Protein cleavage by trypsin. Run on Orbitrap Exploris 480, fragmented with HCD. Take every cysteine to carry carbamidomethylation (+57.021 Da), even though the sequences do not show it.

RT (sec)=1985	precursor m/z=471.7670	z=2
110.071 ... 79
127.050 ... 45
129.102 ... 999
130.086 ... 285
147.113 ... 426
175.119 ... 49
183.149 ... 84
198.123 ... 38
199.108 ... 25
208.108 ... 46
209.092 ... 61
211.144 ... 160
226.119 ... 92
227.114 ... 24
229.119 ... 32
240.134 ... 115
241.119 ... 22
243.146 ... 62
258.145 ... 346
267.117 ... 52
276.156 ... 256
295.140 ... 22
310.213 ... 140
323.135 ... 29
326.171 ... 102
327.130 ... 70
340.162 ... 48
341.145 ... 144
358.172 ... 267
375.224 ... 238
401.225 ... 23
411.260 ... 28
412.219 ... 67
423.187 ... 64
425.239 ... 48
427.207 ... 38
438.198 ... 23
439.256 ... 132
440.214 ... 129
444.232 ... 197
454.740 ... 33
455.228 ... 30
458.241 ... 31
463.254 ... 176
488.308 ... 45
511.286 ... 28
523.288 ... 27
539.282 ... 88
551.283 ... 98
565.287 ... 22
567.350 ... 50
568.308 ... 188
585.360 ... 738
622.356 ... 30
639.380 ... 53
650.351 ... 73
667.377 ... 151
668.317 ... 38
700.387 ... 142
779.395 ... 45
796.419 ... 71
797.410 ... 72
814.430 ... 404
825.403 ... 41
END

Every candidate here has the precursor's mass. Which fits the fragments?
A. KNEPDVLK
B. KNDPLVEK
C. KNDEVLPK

Option: B; peptide: KNDPLVEK. How many b and y ions match? 5 for A, 13 for B and 7 for C.

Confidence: high, 99%
Identified fragments:
y1-H2O: 129.102
y1-NH3: 130.086
y1: 147.113
int(PL-CO): 183.149
int(PL): 211.144
b2-NH3: 226.119
int(VE): 229.119
b2: 243.146
y2-H2O: 258.145
y2: 276.156
int(PLV): 310.213
int(DPL): 326.171
int(NDP): 327.130
b3-H2O: 340.162
b3-NH3: 341.145
b3: 358.172
y3: 375.224
int(DPLV): 425.239
b4-NH3: 438.198
int(PLVE): 439.256
int(NDPL): 440.214
b4: 455.228
precursor-NH3^2+: 463.254
y4: 488.308
b5-NH3: 551.283
y5-H2O: 567.350
b5: 568.308
y5: 585.360
a6: 639.380
b6-NH3: 650.351
b6: 667.377
y6: 700.387
b7-NH3: 779.395
b7: 796.419
y7-NH3: 797.410
y7: 814.430